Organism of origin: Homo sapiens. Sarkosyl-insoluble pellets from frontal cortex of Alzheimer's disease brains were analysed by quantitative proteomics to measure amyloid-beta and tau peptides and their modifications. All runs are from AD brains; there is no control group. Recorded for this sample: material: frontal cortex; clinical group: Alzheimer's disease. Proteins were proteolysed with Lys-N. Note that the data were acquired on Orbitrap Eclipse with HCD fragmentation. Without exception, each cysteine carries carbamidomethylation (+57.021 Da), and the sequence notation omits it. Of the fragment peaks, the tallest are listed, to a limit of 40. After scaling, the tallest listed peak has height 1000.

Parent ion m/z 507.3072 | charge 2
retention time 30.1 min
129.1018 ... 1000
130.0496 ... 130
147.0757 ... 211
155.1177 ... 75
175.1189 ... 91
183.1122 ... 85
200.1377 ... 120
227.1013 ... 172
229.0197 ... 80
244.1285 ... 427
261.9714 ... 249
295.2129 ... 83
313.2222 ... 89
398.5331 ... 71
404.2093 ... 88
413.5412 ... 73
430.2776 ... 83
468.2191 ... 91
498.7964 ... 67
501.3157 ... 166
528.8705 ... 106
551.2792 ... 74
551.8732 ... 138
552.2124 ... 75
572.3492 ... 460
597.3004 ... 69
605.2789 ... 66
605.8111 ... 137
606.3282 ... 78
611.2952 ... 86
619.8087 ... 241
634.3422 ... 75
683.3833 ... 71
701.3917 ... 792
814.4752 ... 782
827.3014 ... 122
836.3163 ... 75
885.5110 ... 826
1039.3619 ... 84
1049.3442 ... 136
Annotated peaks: 175.1189 = y1+ +R; 430.2776 = y4+ +LAA; 501.3157 = y5+ +A; 572.3492 = y6+ +A; 701.3917 = y7+ +E; 814.4752 = y8+ +I; 885.5110 = y9+ +A; 200.1377 = b2+ +KA; 313.2222 = b3+ +I; 683.3833 = y7-H2O+; 183.1122 = b2-NH3+; 295.2129 = b3-H2O+; 498.7964 = parent-NH3++
Peptide matches: {"KAIEAALAAR": "high"}
PTMs: none
Calculated mass: 1012.6029 Da
Intensity explained: 47%
Source protein: Delta-1-pyrroline-5-carboxylate dehydrogenase, mitochondrial (ALDH4A1, P30038)
Position in protein: 104-113
Residues the ladder does not order: L7-A9